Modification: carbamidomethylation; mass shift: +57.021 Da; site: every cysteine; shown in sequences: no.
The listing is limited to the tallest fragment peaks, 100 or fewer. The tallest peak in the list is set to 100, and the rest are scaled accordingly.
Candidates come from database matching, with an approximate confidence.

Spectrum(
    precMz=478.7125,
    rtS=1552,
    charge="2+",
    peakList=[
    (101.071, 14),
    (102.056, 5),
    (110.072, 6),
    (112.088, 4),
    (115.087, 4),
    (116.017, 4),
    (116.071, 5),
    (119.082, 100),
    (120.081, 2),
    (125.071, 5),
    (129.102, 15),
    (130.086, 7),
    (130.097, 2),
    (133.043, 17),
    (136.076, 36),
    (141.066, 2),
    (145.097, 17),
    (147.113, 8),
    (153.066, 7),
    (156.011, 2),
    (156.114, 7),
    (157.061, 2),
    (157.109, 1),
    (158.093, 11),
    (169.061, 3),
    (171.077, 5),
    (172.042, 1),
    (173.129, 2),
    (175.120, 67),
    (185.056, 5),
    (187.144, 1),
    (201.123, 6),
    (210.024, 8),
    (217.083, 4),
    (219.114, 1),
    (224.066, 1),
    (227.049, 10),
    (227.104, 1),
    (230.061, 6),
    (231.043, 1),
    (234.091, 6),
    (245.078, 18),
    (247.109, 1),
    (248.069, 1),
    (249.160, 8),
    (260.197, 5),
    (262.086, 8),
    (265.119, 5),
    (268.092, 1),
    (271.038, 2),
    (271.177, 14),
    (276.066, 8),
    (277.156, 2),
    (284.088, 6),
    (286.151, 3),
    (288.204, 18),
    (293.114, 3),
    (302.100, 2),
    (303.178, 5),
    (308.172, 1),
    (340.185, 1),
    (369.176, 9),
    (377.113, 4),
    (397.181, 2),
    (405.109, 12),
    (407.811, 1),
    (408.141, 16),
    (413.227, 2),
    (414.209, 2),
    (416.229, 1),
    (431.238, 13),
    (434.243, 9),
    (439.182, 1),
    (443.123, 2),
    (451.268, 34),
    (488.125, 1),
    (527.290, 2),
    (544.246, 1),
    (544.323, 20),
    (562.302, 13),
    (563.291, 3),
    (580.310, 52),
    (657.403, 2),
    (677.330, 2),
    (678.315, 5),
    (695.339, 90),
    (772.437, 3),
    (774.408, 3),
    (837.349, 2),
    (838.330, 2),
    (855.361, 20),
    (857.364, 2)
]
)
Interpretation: TCDEYIR
Confidence: 99%
Elemental formula: C39H61N11O15S
Theoretical neutral mass: 955.4069 Da
Precursor mass error: +3.7 ppm
Bonds covered: 6 of 6
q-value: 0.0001
Interpreted peaks: 695.339 [y5], 175.120 [y1], 580.310 [y4], 136.076 [imm. Y], 451.268 [y3], 855.361 [y6], 245.078 [internal DE], 288.204 [y2], 133.043 [imm. C(cam)], 408.141 [internal DEY], 271.177 [y2-NH3], 562.302 [y4-H2O], 405.109 [internal CDE], 158.093 [y1-NH3], 434.243 [y3-NH3], 276.066 [internal CD], 249.160 [internal YI-CO], 262.086 [b2], 234.091 [a2], 102.056 [imm. E], 265.119 [internal EY-CO], 678.315 [y5-NH3], 217.083 [internal DE-CO], 112.088 [imm. R-NH3], 377.113 [b3], 293.114 [internal EY], 277.156 [internal YI], 677.330 [y5-H2O], 157.109 [y1-H2O], 248.069 [internal CD-CO]

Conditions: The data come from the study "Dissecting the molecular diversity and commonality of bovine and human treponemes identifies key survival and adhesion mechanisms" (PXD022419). Sample details: organism: Treponema sp. T19; material: cell pellet. Proteolysis was carried out with trypsin. The instrument used was Q Exactive.